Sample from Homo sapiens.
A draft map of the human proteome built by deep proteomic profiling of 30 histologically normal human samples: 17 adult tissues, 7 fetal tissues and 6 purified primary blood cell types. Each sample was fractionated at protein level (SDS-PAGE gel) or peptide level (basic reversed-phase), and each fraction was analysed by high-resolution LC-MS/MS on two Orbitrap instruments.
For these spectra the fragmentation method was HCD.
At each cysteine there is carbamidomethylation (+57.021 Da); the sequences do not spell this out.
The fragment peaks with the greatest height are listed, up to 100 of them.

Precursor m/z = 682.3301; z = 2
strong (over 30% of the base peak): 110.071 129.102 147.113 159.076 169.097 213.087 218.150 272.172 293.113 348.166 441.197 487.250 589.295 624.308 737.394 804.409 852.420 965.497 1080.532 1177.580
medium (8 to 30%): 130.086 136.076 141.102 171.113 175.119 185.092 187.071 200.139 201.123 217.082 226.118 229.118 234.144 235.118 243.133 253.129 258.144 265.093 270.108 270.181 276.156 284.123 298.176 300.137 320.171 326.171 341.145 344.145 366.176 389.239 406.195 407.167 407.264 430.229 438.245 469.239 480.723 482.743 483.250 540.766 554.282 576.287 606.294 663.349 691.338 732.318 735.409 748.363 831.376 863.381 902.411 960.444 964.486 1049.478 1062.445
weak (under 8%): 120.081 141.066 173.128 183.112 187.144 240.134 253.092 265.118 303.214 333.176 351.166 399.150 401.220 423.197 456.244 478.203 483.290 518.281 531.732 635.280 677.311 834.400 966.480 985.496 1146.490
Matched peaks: 147.113 = y1 +K, 218.150 = y2 +A, 333.176 = y3 +D, 430.229 = y4 +P, 487.250 = y5 +G, 624.308 = y6 +H, 737.394 = y7 +I, 852.420 = y8 +D, 965.497 = y9 +I, 483.250 = y9++, 1080.532 = y10 +D, 540.766 = y10++, 1177.580 = y11 +P, 589.295 = y11++, 187.071 = b2 +DA, 284.123 = b3 +P, 399.150 = b4 +D, 129.102 = y1-H2O, 130.086 = y1-NH3, 200.139 = y2-H2O, 201.123 = y2-NH3, 469.239 = y5-H2O, 606.294 = y6-H2O, 834.400 = y8-H2O, 159.076 = a2, 141.102 = internal AP-CO, 169.097 = internal AP, 185.092 = internal PD-CO, 213.087 = internal PD, 229.118 = internal DI, 270.108 = internal GPD, 326.171 = internal PDI, 341.145 = internal GPDA, 344.145 = internal DID, 366.176 = internal DIH, 407.167 = internal HGPD, 423.197 = internal DIHG, 441.197 = internal PDID, 554.282 = internal PDIDI, 691.338 = internal PDIDIH, 110.071 = H immonium
Matches:
1) DAPDIDIHGPDAK (prob. 99%)
PTMs: none | Molecular formula: C58H90N16O22 | Theoretical neutral mass: 1362.6416 Da | Explained intensity: 63% | Bond coverage: 11 of 12 | Protein match: Neuroblast differentiation-associated protein AHNAK (AHNAK, Q09666) | Residues the ladder does not order: D1-A2